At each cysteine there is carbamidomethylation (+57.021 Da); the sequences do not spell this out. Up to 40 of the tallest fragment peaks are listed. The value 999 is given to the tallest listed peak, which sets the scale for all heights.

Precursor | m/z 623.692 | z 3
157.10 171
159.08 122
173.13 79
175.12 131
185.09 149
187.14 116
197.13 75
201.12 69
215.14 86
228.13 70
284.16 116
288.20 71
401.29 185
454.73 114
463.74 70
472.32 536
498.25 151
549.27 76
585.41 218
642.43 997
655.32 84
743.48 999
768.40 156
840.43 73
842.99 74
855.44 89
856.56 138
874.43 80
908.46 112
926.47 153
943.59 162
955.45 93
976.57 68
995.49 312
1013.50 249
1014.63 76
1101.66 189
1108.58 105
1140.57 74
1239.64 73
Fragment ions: a2 at 157.10, int. SA at 159.08, int. LS-CO at 173.13, y1 at 175.12, b2 at 185.09, int. LT-CO at 187.14, int. PV at 197.13, int. LS at 201.12, int. LT at 215.14, b3 at 284.16, y2 at 288.20, y3 at 401.29, b9-H2O²⁺ at 454.73, b9²⁺ at 463.74, y4 at 472.32, b10-H2O²⁺ at 498.25, y5 at 585.41, y6 at 642.43, b6 at 655.32, y7 at 743.48, b7 at 768.40, y16²⁺ at 842.99, b8 at 855.44, y8 at 856.56, b9-H2O at 908.46, b9 at 926.47, y9 at 943.59, b10-H2O at 995.49, b10 at 1013.50, y10 at 1014.63, y11 at 1101.66, b11-H2O at 1108.58
Sequence: SPVFSHLSASLTGLAIIR (prob. 99%)
Monoisotopic mass: 1868.0520 Da
Intensity explained: 91%
Bond coverage: 14 of 17
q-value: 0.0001
Measured neutral mass: 1868.054 Da
Order not shown by the fragments: S1-P2, F4-H6

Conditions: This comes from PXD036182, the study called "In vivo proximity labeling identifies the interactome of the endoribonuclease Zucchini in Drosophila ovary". Taxon: Drosophila melanogaster. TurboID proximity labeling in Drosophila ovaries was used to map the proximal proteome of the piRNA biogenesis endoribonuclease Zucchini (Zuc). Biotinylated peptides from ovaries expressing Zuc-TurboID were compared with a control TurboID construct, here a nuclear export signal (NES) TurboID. The sample: material: ovary; genotype: transgenic Zucchini-TurboID; treatment: bait: Zucchini-TurboID; extract: streptavidin-enriched biotinylated peptides. Digestion protease: trypsin. The spectra come from Orbitrap Eclipse, and fragmentation was by HCD.